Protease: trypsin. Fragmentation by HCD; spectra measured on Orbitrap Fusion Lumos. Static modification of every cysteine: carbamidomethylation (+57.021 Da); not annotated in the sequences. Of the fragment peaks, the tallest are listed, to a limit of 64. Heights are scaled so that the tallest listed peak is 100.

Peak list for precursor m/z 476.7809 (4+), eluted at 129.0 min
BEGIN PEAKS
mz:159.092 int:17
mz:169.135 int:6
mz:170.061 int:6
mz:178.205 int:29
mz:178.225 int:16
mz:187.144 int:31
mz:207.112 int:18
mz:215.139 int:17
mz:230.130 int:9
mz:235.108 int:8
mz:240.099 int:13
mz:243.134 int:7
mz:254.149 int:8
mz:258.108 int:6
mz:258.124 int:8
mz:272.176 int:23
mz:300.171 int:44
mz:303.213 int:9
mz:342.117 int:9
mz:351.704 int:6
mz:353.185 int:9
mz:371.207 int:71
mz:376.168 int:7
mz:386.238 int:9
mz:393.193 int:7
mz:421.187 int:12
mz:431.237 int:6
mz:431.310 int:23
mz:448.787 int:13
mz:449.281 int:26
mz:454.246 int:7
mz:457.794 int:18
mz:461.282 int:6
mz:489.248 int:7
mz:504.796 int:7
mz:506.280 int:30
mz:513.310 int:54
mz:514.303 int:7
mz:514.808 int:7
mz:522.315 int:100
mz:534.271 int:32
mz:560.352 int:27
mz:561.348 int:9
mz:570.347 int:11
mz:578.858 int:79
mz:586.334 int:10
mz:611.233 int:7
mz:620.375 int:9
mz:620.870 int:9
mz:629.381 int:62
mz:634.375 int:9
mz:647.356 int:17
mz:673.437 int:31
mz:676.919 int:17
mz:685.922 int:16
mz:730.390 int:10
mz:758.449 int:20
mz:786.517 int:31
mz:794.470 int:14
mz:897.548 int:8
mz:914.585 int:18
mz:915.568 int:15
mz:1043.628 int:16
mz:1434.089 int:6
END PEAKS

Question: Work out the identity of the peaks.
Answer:
303.21 y2
431.31 y3
560.35 y4
673.44 y5
786.52 y6
914.59 y7
457.79 y7²⁺
1043.63 y8
522.32 y8²⁺
578.86 y9²⁺
386.24 y9³⁺
629.38 y10²⁺
685.92 y11²⁺
300.17 b2
371.21 b3
534.27 b4
647.36 b5
897.55 y7-NH3
448.79 y7-H2O²⁺
449.28 y7-NH3²⁺
513.31 y8-H2O²⁺
570.35 y9-NH3²⁺
620.38 y10-H2O²⁺
620.87 y10-NH3²⁺
676.92 y11-H2O²⁺
758.45 y12-H2O²⁺
730.39 b6-H2O
272.18 a2
506.28 a4
187.14 int. LT-CO
207.11 int. AY-CO
215.14 int. LT
230.13 int. WA-CO
235.11 int. AY
240.10 int. EQ-H2O
243.13 int. IE
258.11 int. EQ
258.12 int. WA
421.19 int. WAY
159.09 immonium W

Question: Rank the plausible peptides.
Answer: LWAYLTIEQLLEKRK, 99%

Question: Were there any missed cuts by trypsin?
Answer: 2; cleavage was missed after K13 and R14.